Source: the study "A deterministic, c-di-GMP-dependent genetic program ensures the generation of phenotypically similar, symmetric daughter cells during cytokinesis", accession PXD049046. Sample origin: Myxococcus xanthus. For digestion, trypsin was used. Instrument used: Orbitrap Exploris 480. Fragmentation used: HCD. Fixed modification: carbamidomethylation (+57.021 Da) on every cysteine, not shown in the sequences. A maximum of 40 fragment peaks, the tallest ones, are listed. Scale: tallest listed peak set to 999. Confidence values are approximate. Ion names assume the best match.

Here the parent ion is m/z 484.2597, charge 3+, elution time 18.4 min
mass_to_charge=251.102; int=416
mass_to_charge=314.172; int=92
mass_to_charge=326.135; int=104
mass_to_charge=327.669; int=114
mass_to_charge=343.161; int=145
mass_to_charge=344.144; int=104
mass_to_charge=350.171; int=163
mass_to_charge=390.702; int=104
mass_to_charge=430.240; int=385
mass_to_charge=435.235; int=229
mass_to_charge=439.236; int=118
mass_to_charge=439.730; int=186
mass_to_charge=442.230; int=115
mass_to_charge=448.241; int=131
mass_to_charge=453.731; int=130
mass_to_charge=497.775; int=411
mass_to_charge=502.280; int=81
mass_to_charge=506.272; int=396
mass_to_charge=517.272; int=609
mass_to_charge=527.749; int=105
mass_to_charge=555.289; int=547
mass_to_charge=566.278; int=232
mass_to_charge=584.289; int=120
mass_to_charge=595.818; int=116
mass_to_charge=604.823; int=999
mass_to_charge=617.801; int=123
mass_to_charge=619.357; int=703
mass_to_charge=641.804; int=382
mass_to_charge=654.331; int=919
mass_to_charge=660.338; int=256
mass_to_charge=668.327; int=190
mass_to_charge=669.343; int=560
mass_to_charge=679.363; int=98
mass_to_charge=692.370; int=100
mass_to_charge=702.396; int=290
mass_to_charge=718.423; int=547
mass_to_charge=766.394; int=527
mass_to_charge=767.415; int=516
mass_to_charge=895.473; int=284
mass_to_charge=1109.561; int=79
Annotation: 314.172 = int(VDV) | 326.135 = int(EVD-H2O) | 327.669 = y6 2+ | 343.161 = int(DVQ) | 344.144 = int(EVD) | 430.240 = y4 | 439.236 = y8-H2O 2+ | 439.730 = y8-NH3 2+ | 442.230 = int(VDVQ) | 448.241 = y8 2+ | 497.775 = y9 2+ | 517.272 = y5 | 555.289 = y10 2+ | 595.818 = y11-H2O 2+ | 604.823 = y11 2+ | 654.331 = y6 | 660.338 = y12-H2O 2+ | 669.343 = y12 2+ | 767.415 = y7 | 895.473 = y8 | 1109.561 = y10
First choice: IEVDVQLHSPSAR (firm)
Mods: none
Formula: C62H103N19O21
Precursor error: -0.2 ppm
Intensity explained: 58%
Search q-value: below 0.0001
Protein's organism: Myxococcus xanthus
Observed mass: 1449.757 Da
Looks chimeric with: SYVLAPYR/2 at m/z 484.76, with 251.102 = b2 | 350.171 = b3 | 435.235 = y3 | 506.272 = y4 | 619.357 = y5 | 718.423 = y6